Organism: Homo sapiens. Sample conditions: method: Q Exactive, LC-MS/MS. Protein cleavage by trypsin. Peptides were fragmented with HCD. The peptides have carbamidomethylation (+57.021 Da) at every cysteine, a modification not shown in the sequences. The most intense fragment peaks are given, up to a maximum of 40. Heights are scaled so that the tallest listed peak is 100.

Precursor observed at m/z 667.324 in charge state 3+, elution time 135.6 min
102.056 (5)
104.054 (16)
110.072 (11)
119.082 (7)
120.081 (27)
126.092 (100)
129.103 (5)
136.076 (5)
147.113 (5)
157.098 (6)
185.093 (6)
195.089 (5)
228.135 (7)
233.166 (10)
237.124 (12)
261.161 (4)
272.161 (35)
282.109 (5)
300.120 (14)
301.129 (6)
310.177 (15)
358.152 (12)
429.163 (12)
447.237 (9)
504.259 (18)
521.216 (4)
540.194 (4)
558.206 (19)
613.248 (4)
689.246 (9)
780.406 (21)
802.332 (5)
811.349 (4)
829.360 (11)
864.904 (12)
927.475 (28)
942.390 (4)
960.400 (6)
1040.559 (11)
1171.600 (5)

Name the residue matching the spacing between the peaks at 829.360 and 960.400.
The interval measures 131.040 and matches methionine (M), residue mass 131.040.

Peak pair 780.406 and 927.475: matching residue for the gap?
Observed 147.069, residue mass 147.068, matched to phenylalanine (F).

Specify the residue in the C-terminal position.
The residue is lysine (K).

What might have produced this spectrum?
(+42.01)-TKPSDEEMLFIYGHYK
Estimated confidence: 99%
Other contenders: none in contention

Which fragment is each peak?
[(147.11, "y1"), (310.18, "y2"), (447.24, "y3"), (504.26, "y4"), (780.41, "y6"), (927.48, "y7"), (1040.56, "y8"), (1171.60, "y9"), (864.90, "y14(2+)"), (272.16, "b2"), (829.36, "b7"), (960.40, "b8"), (129.10, "y1-H2O"), (811.35, "b7-H2O"), (942.39, "b8-H2O"), (157.10, "internal PS-CO"), (185.09, "internal PS"), (195.09, "internal GH"), (233.17, "internal LF-CO"), (261.16, "internal LF"), (282.11, "internal PSD-H2O"), (300.12, "internal PSD"), (301.13, "internal HY"), (358.15, "internal YGH"), (429.16, "internal PSDE"), (521.22, "internal YGHY"), (558.21, "internal PSDEE"), (689.25, "internal PSDEEM"), (102.06, "immonium E"), (104.05, "immonium M"), (110.07, "immonium H"), (120.08, "immonium F"), (136.08, "immonium Y")]